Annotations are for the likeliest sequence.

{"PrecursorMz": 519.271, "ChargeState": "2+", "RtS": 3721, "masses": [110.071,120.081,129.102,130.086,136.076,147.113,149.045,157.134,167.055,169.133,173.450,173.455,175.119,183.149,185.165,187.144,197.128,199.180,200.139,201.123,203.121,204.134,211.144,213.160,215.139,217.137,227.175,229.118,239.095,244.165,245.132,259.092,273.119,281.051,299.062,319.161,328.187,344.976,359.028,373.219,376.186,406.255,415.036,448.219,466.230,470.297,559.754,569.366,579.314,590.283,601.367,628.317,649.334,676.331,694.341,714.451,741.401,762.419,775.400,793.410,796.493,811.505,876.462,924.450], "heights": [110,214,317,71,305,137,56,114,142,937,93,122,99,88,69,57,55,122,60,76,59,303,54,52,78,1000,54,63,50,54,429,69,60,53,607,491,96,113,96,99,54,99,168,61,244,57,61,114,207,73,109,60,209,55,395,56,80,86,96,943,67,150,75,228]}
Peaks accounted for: 147.113 y1 +K; 204.134 y2 +G; 319.161 y3 +N(deam); 466.230 y4 +F; 579.314 y5 +L; 694.341 y6 +D; 793.410 y7 +V; 924.450 y8 +M; 245.132 b2 +LM; 129.102 y1-H2O; 130.086 y1-NH3; 448.219 y4-H2O; 676.331 y6-H2O; 775.400 y7-H2O; 217.137 a2; 201.123 internal DL-CO; 229.118 internal DL; 328.187 internal VDL; 376.186 internal DLF; 120.081 Imm-F
Suggested sequence: LMVDLFN(deam)GK (very strong)
Mods: deamidation on N7 | Molecular formula: C47H76N10O14S | Backbone bonds with an ion: 8 of 8 | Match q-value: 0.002

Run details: Organisms in this study: Sulfurospirillum multivorans and Sulfurospirillum cavolei NBRC 109482. Proteolysis was carried out with trypsin. Mass spectrometer Orbitrap Fusion, fragmentation HCD.